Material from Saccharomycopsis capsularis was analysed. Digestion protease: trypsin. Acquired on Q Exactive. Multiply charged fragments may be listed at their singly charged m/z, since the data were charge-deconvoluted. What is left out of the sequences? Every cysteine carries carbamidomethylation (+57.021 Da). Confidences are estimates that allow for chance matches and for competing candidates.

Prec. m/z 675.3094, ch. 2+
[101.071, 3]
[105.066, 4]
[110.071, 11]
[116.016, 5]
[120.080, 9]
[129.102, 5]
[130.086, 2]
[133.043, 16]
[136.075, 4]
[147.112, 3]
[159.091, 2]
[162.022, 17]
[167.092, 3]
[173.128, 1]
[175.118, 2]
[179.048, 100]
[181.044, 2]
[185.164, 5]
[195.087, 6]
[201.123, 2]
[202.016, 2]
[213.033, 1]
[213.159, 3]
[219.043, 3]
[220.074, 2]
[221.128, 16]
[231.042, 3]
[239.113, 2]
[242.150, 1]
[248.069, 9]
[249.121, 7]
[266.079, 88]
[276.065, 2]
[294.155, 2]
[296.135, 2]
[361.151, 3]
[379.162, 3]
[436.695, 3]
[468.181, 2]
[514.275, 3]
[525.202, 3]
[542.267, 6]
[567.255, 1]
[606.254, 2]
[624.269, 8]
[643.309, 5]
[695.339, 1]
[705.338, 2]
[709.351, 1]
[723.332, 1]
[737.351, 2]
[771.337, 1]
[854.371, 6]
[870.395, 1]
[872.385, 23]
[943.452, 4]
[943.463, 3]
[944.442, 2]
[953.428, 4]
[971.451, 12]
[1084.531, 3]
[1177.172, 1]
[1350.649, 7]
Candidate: TFVGHTNDVLSC
Reliability: 99%
Modified residues: only the fixed ones | Formula: C57H88N16O20S | Theoretical neutral mass: 1348.6082 Da | Explained intensity: 79% | Bond coverage: 7 of 11 | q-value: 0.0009 | Observed mass: 1348.604 Da | Cleavage: one end was not made by the enzyme | Order not fixed by the main ion series: T1-F2, V3-H5, N7-D8
Identified fragments:
[101.071, 3] <unassigned>
[105.066, 4] <unassigned>
[110.071, 11] <immonium H>
[116.016, 5] <unassigned>
[120.080, 9] <immonium F>
[129.102, 5] <unassigned>
[130.086, 2] <unassigned>
[133.043, 16] <immonium C(cam)>
[136.075, 4] <unassigned>
[147.112, 3] <unassigned>
[159.091, 2] <unassigned>
[162.022, 17] <unassigned>
[167.092, 3] <int. GH-CO>
[173.128, 1] <int. LS-CO>
[175.118, 2] <unassigned>
[179.048, 100] <y1>
[181.044, 2] <unassigned>
[185.164, 5] <int. VL-CO>
[195.087, 6] <int. GH>
[201.123, 2] <int. LS>
[202.016, 2] <unassigned>
[213.033, 1] <unassigned>
[213.159, 3] <int. VL>
[219.043, 3] <unassigned>
[220.074, 2] <unassigned>
[221.128, 16] <a2>
[231.042, 3] <unassigned>
[239.113, 2] <int. HT>
[242.150, 1] <unassigned>
[248.069, 9] <y2-H2O>
[249.121, 7] <b2>
[266.079, 88] <y2>
[276.065, 2] <unassigned>
[294.155, 2] <int. VGH>
[296.135, 2] <int. GHT>
[361.151, 3] <y3-H2O>
[379.162, 3] <y3>
[436.695, 3] <b8²⁺>
[468.181, 2] <int. HTND>
[514.275, 3] <a5>
[525.202, 3] <unassigned>
[542.267, 6] <b5>
[567.255, 1] <unassigned>
[606.254, 2] <unassigned>
[624.269, 8] <unassigned>
[643.309, 5] <b6>
[695.339, 1] <unassigned>
[705.338, 2] <unassigned>
[709.351, 1] <unassigned>
[723.332, 1] <unassigned>
[737.351, 2] <unassigned>
[771.337, 1] <unassigned>
[854.371, 6] <b8-H2O>
[870.395, 1] <unassigned>
[872.385, 23] <b8>
[943.452, 4] <a9>
[943.463, 3] <unassigned>
[944.442, 2] <unassigned>
[953.428, 4] <b9-H2O>
[971.451, 12] <b9>
[1084.531, 3] <b10>
[1177.172, 1] <unassigned>
[1350.649, 7] <unassigned>